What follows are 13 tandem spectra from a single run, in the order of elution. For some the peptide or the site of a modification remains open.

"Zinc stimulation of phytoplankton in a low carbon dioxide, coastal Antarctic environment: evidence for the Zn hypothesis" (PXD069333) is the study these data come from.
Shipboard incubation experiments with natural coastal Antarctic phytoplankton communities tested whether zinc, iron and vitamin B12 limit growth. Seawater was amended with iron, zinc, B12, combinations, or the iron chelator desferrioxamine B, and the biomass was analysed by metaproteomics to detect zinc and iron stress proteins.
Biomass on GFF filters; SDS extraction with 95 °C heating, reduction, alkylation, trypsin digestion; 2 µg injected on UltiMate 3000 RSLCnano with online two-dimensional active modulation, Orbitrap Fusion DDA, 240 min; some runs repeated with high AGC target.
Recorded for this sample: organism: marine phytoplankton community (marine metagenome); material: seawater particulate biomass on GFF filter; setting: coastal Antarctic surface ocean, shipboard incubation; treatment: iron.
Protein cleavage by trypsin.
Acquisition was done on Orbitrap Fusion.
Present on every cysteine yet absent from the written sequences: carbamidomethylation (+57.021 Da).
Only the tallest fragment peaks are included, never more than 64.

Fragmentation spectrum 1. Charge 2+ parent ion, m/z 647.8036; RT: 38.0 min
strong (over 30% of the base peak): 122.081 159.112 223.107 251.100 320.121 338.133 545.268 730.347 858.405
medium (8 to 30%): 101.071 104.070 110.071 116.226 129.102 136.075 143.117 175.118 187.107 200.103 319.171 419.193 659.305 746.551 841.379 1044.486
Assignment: SYSVQANPEGSR, 0.99
Explained intensity: 83% | Backbone bonds with an ion: 8 of 11 | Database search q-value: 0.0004 | Neutral mass: 1293.593 Da
Explained peaks: {"175.118": "y1", "319.171": "y3", "545.268": "y5", "659.305": "y6", "730.347": "y7", "858.405": "y8", "1044.486": "y10", "251.100": "b2", "338.133": "b3", "841.379": "y8-NH3", "320.121": "b3-H2O", "419.193": "b4-H2O", "223.107": "a2", "159.112": "int. SV-CO", "187.107": "int. SV", "200.103": "int. QA", "101.071": "Q immonium", "136.075": "Y immonium"}

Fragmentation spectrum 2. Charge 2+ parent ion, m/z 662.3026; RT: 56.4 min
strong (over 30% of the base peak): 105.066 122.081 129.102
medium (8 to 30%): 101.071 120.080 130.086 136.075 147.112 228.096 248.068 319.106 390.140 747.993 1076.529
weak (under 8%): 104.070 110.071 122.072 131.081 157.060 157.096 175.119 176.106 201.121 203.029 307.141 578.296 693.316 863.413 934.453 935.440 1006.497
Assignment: SCAAAAVDTGLCK, 0.99
Explained intensity: 36% | Backbone bonds with an ion: 8 of 12 | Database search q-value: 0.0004 | Neutral mass: 1322.591 Da
Explained peaks: {"147.112": "y1", "307.141": "y2", "578.296": "y5", "693.316": "y6", "863.413": "y8", "934.453": "y9", "1076.529": "y11", "248.068": "b2", "319.106": "b3", "390.140": "b4", "129.102": "y1-H2O", "130.086": "y1-NH3"}

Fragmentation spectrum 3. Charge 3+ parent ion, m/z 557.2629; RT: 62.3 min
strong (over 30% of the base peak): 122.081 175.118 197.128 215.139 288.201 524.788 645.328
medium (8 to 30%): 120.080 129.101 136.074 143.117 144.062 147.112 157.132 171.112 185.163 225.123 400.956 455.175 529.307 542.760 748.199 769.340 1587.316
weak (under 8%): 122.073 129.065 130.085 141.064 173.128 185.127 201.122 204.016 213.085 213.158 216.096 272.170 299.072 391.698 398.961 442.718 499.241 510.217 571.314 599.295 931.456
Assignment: ELDDLSNTHGQGDLR, 0.99
Explained intensity: 33% | Backbone bonds with an ion: 7 of 14 | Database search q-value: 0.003 | Neutral mass: 1668.767 Da
Explained peaks: {"175.118": "y1", "288.201": "y2", "645.328": "y6", "391.698": "y7 2+", "499.241": "y9 2+", "542.760": "y10 2+", "599.295": "y11 2+", "225.123": "b2-H2O", "455.175": "b4-H2O", "769.340": "b7-H2O", "215.139": "a2"}

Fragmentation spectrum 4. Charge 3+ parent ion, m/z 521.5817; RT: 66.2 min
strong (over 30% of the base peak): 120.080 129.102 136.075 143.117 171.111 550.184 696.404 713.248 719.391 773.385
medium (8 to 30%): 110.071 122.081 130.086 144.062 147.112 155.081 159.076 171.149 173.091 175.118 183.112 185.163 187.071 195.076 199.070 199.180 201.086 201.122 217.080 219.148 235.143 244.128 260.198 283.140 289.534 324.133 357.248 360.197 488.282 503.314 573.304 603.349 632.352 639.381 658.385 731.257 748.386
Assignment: EDAHDYLSEDKLK, 0.99
Explained intensity: 43% | Backbone bonds with an ion: 6 of 12 | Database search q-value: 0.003 | Neutral mass: 1561.723 Da
Explained peaks: {"147.112": "y1", "260.198": "y2", "503.314": "y4", "632.352": "y5", "719.391": "y6", "360.197": "y6 2+", "731.257": "b6", "129.102": "y1-H2O", "130.086": "y1-NH3", "550.184": "b5-H2O", "713.248": "b6-H2O", "217.080": "a2", "110.071": "H immonium", "136.075": "Y immonium"}

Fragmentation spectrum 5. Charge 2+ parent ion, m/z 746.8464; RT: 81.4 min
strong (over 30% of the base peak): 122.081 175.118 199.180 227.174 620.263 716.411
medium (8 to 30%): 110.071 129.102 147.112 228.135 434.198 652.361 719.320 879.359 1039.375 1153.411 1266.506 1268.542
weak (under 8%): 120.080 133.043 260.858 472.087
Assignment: LIINCCVGESGDR, 0.99
Explained intensity: 55% | Backbone bonds with an ion: 7 of 12 | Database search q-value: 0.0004 | Neutral mass: 1491.678 Da
Explained peaks: {"175.118": "y1", "434.198": "y4", "620.263": "y6", "719.320": "y7", "879.359": "y8", "1039.375": "y9", "1266.506": "y11", "227.174": "b2", "199.180": "a2", "228.135": "int. IN", "133.043": "C(cam) immonium"}

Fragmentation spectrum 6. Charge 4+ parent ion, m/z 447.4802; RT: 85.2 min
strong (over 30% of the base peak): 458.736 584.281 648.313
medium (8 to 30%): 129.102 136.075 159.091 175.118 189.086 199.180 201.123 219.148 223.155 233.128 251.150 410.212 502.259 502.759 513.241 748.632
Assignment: HIDFALSSPYGGGRPGR, 0.90
Explained intensity: 62% | Backbone bonds with an ion: 7 of 16 | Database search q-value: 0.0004 | Neutral mass: 1785.892 Da
Explained peaks: {"175.118": "y1", "410.212": "y8 2+", "458.736": "y9 2+", "502.259": "y10 2+", "251.150": "b2", "513.241": "b4", "584.281": "b5", "223.155": "a2", "201.123": "int. LS", "136.075": "Y immonium"}

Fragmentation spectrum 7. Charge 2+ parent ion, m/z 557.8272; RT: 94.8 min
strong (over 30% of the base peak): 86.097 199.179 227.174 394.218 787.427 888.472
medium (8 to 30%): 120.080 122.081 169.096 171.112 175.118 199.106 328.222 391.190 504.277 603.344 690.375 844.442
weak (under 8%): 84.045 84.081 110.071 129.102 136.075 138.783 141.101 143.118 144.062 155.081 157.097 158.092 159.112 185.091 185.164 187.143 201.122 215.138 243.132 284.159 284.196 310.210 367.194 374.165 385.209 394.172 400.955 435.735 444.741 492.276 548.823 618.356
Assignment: LITPSILSDR, 0.80
Neutral mass: 1113.640 Da
Explained peaks: {"175.118": "y1", "603.344": "y5", "690.375": "y6", "787.427": "y7", "394.218": "y7 2+", "888.472": "y8", "444.741": "y8 2+", "227.174": "b2", "328.222": "b3", "158.092": "y1-NH3", "385.209": "y7-H2O 2+", "435.735": "y8-H2O 2+", "492.276": "y9-H2O 2+", "310.210": "b3-H2O", "199.179": "a2", "548.823": "parent-H2O 2+", "157.097": "int. PS-CO", "171.112": "int. TP-CO", "185.091": "int. PS", "187.143": "int. IT-CO", "199.106": "int. TP", "201.122": "int. SI", "215.138": "int. IT", "86.097": "L/I immonium"}

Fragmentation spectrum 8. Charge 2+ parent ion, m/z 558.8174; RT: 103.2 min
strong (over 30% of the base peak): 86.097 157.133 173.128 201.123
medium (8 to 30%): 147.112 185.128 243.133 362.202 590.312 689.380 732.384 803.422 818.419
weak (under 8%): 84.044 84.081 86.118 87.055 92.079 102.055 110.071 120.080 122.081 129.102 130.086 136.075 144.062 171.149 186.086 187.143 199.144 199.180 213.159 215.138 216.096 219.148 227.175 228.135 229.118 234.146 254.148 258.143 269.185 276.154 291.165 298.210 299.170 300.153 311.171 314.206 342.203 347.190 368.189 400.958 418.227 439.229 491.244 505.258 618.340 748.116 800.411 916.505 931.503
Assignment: SLIANLSAAEK, 0.99
Explained intensity: 72% | Backbone bonds with an ion: 9 of 10 | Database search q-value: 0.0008 | Neutral mass: 1115.620 Da
Explained peaks: {"147.112": "y1", "276.154": "y2", "347.190": "y3", "418.227": "y4", "505.258": "y5", "618.340": "y6", "732.384": "y7", "803.422": "y8", "916.505": "y9", "201.123": "b2", "314.206": "b3", "129.102": "y1-H2O", "130.086": "y1-NH3", "258.143": "y2-H2O", "173.128": "a2", "157.133": "int. IA-CO", "185.128": "int. IA", "186.086": "int. AN", "199.180": "int. LI-CO", "227.175": "int. LI", "228.135": "int. NL", "298.210": "int. LIA", "299.170": "int. IAN", "84.044": "E-H2O immonium", "84.081": "K-NH3 immonium", "86.097": "L/I immonium", "87.055": "N immonium", "102.055": "E immonium"}

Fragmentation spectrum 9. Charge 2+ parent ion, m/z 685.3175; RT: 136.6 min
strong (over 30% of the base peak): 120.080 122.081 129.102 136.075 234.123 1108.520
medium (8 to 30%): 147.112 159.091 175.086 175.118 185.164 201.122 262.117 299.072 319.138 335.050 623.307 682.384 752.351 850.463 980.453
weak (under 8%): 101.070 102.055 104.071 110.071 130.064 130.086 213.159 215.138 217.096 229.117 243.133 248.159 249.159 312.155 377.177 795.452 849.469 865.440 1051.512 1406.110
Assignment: NFGADLEFVSDR, 0.90
Explained intensity: 47% | Backbone bonds with an ion: 8 of 11 | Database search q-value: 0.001 | Neutral mass: 1368.620 Da
Explained peaks: {"175.118": "y1", "377.177": "y3", "623.307": "y5", "752.351": "y6", "865.440": "y7", "980.453": "y8", "1051.512": "y9", "1108.520": "y10", "262.117": "b2", "319.138": "b3", "234.123": "a2", "201.122": "int. DL-CO", "215.138": "int. LE-CO", "229.117": "int. DL", "243.133": "int. LE", "102.055": "E immonium", "120.080": "F immonium"}

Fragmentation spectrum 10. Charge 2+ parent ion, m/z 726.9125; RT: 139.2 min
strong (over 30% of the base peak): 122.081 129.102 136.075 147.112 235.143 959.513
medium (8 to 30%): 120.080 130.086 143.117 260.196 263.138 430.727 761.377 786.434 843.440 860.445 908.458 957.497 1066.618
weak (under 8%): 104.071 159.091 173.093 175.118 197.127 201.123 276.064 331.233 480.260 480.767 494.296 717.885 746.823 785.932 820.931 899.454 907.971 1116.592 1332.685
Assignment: KTVTAMDIVYALK, 0.90
Explained intensity: 52% | Backbone bonds with an ion: 5 of 12 | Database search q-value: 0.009 | Neutral mass: 1451.810 Da
Explained peaks: {"147.112": "y1", "260.196": "y2", "331.233": "y3", "494.296": "y4", "860.445": "b8", "430.727": "b8 2+", "959.513": "b9", "480.260": "b9 2+", "129.102": "y1-H2O", "130.086": "y1-NH3", "173.093": "int. TA", "201.123": "int. TV", "235.143": "int. VY-CO", "263.138": "int. VY", "136.075": "Y immonium"}

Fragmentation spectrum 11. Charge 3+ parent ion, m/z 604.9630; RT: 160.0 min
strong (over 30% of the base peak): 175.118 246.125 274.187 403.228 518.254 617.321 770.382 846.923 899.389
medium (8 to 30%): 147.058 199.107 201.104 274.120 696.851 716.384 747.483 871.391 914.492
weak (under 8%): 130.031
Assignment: none found
Neutral mass: 1811.867 Da

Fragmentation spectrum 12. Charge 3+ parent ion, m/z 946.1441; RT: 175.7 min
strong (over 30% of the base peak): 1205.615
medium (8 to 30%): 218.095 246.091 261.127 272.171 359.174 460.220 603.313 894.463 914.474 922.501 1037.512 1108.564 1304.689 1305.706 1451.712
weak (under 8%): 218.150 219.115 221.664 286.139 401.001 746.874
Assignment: NMITGASQADVALIM[Oxidation]VPADGNFTTAIAK, 0.90
Explained intensity: 79% | Backbone bonds with an ion: 9 of 27 | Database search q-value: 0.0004 | Neutral mass: 2835.410 Da
Explained peaks: {"218.150": "y2", "922.501": "y9", "1108.564": "y11", "1205.615": "y12", "603.313": "y12 2+", "1304.689": "y13", "1451.712": "y14", "246.091": "b2", "359.174": "b3", "460.220": "b4", "218.095": "a2", "261.127": "int. IM[Oxidation]", "286.139": "int. ADV"}

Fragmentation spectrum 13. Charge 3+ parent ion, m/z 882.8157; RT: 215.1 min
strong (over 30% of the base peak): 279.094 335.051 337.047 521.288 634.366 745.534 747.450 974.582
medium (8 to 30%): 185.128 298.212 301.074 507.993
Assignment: AILAQSGDKDFAVDIQNIILAFAGR, 0.90
Explained intensity: 49% | Backbone bonds with an ion: 5 of 24 | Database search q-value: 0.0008 | Neutral mass: 2645.425 Da
Explained peaks: {"634.366": "y6", "747.450": "y7", "974.582": "y9", "185.128": "b2", "298.212": "b3"}